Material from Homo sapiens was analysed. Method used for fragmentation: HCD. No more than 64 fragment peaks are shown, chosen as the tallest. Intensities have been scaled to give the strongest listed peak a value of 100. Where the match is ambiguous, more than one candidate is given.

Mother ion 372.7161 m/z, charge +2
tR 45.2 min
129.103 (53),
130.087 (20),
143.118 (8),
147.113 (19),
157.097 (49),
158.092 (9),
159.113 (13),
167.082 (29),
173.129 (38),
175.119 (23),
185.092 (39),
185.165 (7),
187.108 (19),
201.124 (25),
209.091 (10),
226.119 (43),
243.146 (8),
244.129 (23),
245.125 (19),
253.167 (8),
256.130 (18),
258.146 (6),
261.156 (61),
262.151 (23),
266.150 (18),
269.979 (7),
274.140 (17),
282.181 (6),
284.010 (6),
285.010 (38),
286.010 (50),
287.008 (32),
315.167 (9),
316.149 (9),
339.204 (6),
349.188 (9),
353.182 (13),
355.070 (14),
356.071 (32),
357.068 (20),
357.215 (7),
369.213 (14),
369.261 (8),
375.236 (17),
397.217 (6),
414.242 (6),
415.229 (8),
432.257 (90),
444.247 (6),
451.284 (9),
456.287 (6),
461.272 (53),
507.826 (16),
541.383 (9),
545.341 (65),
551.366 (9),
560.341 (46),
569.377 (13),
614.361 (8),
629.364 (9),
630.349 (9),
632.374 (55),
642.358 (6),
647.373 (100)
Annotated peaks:
129.10 → y1-H2O
130.09 → y1-NH3
147.11 → y1
157.10 → a2
167.08 → b2-H2O
185.09 → b2
243.15 → y2-H2O
244.13 → y2-NH3
256.13 → int(SVS-H2O)
261.16 → y2
266.15 → b3-H2O
274.14 → int(SVS)
315.17 → int(SLN)
353.18 → b4-H2O
357.22 → y3-NH3
444.25 → y4-NH3
461.27 → y4
560.34 → y5
629.36 → y6-H2O
630.35 → y6-NH3
647.37 → y6
Interpretation: PSVSLNK
How sure: very high
Precursor error: -0.1 ppm
Matched intensity: 42%
Bond coverage: 5 of 6
Precursor neutral mass: 743.418 Da